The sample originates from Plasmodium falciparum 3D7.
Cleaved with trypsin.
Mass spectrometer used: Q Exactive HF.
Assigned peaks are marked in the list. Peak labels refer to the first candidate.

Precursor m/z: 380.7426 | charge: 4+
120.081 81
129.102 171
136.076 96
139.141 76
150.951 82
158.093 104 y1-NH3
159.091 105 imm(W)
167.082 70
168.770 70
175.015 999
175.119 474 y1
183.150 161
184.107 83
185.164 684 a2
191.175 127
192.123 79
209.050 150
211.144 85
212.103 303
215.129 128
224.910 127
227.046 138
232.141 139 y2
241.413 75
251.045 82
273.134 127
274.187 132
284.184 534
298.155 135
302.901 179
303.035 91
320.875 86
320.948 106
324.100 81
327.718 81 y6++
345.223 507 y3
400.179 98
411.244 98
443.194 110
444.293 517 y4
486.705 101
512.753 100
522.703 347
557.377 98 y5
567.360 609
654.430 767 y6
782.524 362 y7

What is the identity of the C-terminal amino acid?
R, arginine.

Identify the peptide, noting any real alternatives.
LVPNWKKPIVIGR
Estimated confidence: very strong, 99%
Other contenders: -